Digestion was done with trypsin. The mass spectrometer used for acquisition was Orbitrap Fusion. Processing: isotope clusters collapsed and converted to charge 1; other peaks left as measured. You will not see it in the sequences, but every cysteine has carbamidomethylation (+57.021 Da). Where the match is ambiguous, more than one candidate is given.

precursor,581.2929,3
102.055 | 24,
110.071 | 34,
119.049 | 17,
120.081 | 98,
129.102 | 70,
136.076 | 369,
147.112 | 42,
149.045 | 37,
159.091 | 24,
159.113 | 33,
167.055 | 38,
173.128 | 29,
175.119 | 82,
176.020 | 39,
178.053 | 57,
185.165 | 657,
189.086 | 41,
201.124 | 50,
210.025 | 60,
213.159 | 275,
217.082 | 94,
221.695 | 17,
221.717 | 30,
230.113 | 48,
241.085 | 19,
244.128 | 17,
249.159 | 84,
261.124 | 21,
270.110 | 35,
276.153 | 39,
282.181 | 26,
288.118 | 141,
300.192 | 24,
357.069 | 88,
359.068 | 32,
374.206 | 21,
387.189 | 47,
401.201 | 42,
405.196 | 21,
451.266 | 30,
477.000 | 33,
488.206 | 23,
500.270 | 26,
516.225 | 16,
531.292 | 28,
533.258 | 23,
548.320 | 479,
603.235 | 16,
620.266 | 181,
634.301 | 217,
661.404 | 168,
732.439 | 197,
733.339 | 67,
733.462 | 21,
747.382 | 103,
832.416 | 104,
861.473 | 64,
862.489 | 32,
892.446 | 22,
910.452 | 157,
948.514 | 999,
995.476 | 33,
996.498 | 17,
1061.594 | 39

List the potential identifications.
KDFNDLVYLTQEEK, 0.99

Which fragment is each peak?
136.076: immonium Y | 634.301: y5 | 620.266: b5 | 910.452: y7 | 832.416: b7 | 747.382: y6 | 120.081: immonium F | 129.102: y1-18 | 733.339: b6 | 387.189: y3-18 | 147.112: y1 | 276.153: y2 | 995.476: b8 | 102.055: immonium E | 533.258: y4 | 488.206: b4-17 | 892.446: y7-18 | 405.196: y3 | 244.128: b2 | 603.235: b5-17 | 516.225: y4-17

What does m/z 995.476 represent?
Peak m/z 995.476 -> b8: the first 8 residues (KDFNDLVY), charge 1+.

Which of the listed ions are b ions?
b2, b5, b6, b7 and b8.

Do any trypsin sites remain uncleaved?
1 in total, after K1.